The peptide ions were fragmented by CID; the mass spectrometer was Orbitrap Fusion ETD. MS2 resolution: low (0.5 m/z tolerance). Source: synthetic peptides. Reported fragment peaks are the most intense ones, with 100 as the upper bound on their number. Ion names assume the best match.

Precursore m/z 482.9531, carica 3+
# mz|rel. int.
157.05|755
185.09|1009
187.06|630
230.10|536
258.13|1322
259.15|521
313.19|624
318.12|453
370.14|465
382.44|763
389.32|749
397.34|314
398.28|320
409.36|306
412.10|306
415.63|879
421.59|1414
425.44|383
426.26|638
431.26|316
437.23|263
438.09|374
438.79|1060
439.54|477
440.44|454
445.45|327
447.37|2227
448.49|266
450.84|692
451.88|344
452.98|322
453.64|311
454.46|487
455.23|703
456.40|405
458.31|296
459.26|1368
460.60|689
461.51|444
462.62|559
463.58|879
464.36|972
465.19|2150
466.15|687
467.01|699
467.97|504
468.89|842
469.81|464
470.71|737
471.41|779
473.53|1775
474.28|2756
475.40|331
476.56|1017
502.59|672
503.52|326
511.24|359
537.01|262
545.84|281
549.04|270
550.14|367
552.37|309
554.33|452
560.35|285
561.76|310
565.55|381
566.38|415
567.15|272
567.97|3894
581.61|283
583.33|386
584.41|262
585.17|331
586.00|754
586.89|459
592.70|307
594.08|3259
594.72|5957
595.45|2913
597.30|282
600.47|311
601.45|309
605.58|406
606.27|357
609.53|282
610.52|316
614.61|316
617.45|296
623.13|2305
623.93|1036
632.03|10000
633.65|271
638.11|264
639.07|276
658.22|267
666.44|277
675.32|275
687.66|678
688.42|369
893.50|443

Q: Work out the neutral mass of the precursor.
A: Computed: 1445.837 Da. Method: (m/z − 1.00728) × 3.

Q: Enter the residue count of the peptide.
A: 13 residues in total.

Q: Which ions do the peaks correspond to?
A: 397.34 [y3 +HLK] | 597.30 [y5 +SL] | 893.50 [y8 +PQA] | 447.37 [y8 2+] | 567.97 [y10 2+ +LQ] | 632.03 [y11 2+ +Q] | 421.59 [y11 3+] | 185.09 [b2 +AL] | 313.19 [b3 +Q] | 426.26 [b4 +L] | 554.33 [b5 +Q] | 594.72 [b11 2+]

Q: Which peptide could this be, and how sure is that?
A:
- ALQLQPQASLHLK 99%

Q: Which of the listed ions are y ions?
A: y3, y5, y8, y10 and y11.

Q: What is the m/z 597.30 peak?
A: mz=597.30; ion=y5; description=the last 5 residues (SLHLK), charge 1+